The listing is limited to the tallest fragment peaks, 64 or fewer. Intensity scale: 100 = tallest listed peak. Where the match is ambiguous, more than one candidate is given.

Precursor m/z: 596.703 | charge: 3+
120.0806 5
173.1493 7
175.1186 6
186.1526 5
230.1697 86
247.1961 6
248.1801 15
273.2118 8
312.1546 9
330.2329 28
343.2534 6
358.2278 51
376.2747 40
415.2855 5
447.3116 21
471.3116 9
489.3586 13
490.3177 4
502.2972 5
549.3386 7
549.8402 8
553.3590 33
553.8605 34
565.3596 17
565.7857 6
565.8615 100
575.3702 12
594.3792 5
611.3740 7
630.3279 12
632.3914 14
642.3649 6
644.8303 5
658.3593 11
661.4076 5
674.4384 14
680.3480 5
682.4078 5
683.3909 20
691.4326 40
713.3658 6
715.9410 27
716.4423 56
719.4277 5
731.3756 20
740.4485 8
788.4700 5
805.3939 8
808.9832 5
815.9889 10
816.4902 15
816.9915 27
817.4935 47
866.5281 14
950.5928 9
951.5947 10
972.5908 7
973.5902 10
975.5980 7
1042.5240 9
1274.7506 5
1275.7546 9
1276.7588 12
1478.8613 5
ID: [TMT6plex]-QPLDGK[TMT6plex]PFAK[TMT6plex]
Probability correct: 99%
PTMs: a TMT 6/10/11-plex tag on the N-terminus, a TMT 6/10/11-plex tag on K6 and a TMT 6/10/11-plex tag on K10 | Chemical formula: C75[13C]12H141N16[15N]3O20 | Explained intensity: 40% | Bonds covered: 6 of 9 | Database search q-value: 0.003 | From protein: Small ribosomal subunit protein uS12m (tko, P10735) | Position in protein: 50-59 | Organism: Drosophila melanogaster | Residues whose order the peaks leave open: P2-D4, G5-K6
Peak annotations: 376.27: y1+, 447.31: y2+, 594.38: y3+, 691.43: y4+, 553.36: y6++, 715.94: y9++, 358.23: b1+, 683.39: b4+, 549.34: b6++, 330.23: a1+, 740.45: int PLDGK[TMT6plex], 120.08: imm(F), 230.17: whole tag, 549.84: b6++ 13C, 553.86: y6++ 13C

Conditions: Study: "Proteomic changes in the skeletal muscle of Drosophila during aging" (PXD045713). Derived from Drosophila melanogaster. The sample: run type: fraction series; strain: w1118; material: thorax (skeletal muscle), male; mixed conditions: age 1 week and 8 weeks; fraction: 3. Protease used: trypsin. Instrument used: Orbitrap Fusion. Fragmentation used: HCD.